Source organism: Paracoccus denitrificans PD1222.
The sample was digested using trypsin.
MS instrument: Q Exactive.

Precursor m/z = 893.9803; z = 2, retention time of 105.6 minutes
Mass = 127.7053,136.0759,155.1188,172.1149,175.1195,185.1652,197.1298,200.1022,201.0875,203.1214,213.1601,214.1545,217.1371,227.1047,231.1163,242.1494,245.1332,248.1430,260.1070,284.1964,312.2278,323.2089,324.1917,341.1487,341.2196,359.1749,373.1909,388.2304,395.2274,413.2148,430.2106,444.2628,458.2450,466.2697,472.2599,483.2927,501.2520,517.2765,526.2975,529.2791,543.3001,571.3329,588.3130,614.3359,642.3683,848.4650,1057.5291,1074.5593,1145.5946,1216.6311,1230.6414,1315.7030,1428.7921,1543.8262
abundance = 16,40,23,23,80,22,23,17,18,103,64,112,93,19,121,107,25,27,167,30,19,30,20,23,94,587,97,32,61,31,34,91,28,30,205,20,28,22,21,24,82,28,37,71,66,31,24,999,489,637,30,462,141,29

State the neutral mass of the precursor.
The expression (m/z − 1.00728) × 2 evaluates to 1785.946 Da.

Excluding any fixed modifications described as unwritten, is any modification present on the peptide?
No modification to report.

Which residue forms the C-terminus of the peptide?
R (arginine).

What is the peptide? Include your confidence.
VMQIVAAPEFLAEVNR, firm

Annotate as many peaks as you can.
175.1195: y1; 388.2304: y3; 517.2765: y4; 588.3130: y5; 848.4650: y7; 1074.5593: y9; 1145.5946: y10; 1216.6311: y11; 1315.7030: y12; 1428.7921: y13; 231.1163: b2; 359.1749: b3; 472.2599: b4; 571.3329: b5; 642.3683: b6; 1057.5291: y9-17; 203.1214: a2; 444.2628: a4; 185.1652: IV-28 internal; 201.0875: AE internal; 213.1601: IV internal; 214.1545: QI-28 internal; 227.1047: PE internal; 242.1494: QI internal; 260.1070: MQ internal; 284.1964: IVA internal; 341.2196: QIV internal; 373.1909: MQI internal